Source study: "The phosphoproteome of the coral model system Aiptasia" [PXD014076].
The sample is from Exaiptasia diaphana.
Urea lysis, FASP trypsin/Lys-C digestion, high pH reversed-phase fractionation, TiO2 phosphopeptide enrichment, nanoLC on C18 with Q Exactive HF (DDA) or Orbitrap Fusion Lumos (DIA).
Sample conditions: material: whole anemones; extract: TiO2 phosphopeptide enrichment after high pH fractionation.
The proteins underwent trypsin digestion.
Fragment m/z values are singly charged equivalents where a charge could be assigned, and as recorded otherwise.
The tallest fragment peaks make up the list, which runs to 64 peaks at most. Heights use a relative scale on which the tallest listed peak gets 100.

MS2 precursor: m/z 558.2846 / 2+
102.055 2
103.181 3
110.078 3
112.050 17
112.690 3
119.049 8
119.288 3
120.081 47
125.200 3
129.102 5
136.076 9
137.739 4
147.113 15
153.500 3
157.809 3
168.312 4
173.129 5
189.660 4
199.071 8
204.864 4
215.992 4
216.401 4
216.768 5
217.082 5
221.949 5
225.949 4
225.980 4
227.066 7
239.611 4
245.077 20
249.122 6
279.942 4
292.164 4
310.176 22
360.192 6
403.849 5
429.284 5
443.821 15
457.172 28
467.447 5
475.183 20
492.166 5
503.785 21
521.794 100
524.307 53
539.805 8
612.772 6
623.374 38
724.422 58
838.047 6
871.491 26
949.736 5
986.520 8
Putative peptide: EDFTVTLYK
Assignment confidence: firm, 99%
Modified residues: none | Precursor error: +0.0 ppm | Intensity explained: 52% | Observed mass: 1114.555 Da
Peaks accounted for: 102.055 = a1, 120.081 = imm. F, 129.102 = y1-H2O, 136.076 = imm. Y, 147.113 = y1, 217.082 = a2, 227.066 = b2-H2O, 245.077 = b2, 249.122 = FT internal, 292.164 = y2-H2O, 310.176 = y2, 475.183 = b4-H2O, 524.307 = y4, 623.374 = y5, 724.422 = y6, 871.491 = y7, 986.520 = y8